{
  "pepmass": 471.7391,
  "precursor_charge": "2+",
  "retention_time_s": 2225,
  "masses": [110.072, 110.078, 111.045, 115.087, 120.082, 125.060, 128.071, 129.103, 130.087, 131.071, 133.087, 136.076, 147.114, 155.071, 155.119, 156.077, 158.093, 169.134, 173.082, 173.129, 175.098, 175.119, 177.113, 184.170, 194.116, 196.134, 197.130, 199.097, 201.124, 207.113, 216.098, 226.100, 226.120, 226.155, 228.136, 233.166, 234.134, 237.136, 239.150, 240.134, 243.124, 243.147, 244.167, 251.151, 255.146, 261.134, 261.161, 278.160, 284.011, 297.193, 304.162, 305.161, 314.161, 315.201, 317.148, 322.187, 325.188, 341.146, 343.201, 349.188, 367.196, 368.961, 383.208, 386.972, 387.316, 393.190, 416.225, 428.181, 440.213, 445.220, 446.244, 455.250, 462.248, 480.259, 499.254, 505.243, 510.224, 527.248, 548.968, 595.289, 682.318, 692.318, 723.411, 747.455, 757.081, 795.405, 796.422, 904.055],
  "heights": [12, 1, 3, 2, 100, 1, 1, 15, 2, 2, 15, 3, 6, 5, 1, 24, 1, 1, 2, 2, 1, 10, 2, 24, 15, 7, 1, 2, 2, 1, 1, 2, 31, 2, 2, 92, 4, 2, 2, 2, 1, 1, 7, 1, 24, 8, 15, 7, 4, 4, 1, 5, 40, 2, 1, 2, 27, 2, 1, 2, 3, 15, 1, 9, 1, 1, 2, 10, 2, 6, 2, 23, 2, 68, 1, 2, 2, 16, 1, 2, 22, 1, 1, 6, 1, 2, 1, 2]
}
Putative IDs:
1. FLSDPQVH, 0.99
Modified residues: none; Theoretical neutral mass: 941.4607 Da; Mass error: +3.1 ppm; Backbone bonds with an ion: 7 of 7; Protein match: Cytoplasmic dynein 1 heavy chain 1 (DYNC1H1, Q14204); Taxon: Homo sapiens
Ion assignments: 120.082 = imm. F, 233.166 = a2+, 480.259 = y4+, 226.120 = internal-PQ, 325.188 = internal-PQV, 156.077 = y1+, 255.146 = y2+, 682.318 = y6+, 261.161 = b2+, 110.072 = imm. H, 428.181 = internal-SDPQ, 440.213 = internal-DPQV, 237.136 = y2-H2O+, 201.124 = internal-LS, 173.129 = internal-LS-CO, 595.289 = y5+, 795.405 = y7+, 341.146 = internal-DPQ, 462.248 = y4-H2O+, 228.136 = internal-QV, 243.147 = b2-H2O+, 383.208 = y3+

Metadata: The biological material was derived from Homo sapiens. Fragmentation: HCD.